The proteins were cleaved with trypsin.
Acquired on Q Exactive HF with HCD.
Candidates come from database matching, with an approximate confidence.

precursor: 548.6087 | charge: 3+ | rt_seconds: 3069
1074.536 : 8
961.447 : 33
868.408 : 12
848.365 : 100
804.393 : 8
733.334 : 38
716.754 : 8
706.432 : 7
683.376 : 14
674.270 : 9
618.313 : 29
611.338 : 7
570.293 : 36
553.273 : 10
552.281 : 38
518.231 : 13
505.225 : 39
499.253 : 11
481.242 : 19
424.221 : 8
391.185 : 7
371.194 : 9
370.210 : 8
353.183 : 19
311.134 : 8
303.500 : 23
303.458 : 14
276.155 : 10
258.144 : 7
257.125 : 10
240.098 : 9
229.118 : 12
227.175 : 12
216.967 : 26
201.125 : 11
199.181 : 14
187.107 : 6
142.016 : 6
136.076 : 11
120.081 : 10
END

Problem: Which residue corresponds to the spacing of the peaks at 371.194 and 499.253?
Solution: The residue mass of glutamine (Q) is 128.059, which matches the gap of 128.059.

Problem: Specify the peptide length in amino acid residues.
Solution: 14 residues.

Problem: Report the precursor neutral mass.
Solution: In daltons, 1642.804, from (m/z − 1.00728) × 3.

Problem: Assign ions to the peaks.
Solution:
- y_2 +EK, 276.155
- y_3 +D, 391.185
- y_4 +N, 505.225
- y_5 +I, 618.313
- y_6 +D, 733.334
- y_7 +D, 848.365
- y_8 +I, 961.447
- y_9 +L, 1074.536
- b_3 +ELQ, 371.194
- b_4 +Q, 499.253
- b_5 +A, 570.293
- b_6 +L, 683.376
- y_2-H2O, 258.144
- b_3-H2O, 353.183
- b_4-H2O, 481.242
- b_5-H2O, 552.281
- internal-LI-CO, 199.181
- internal-ID-CO, 201.125
- internal-LI, 227.175
- internal-ID, 229.118
- internal-QQ, 257.125
- internal-LQQ, 370.210

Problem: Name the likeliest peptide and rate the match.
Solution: ELQQALIDDINDEK
Assignment confidence: 99%
Not ruled out: none found

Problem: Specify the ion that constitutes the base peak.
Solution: Identity of m/z 848.365: y_7 - the last 7 residues (DDINDEK), charge 1+.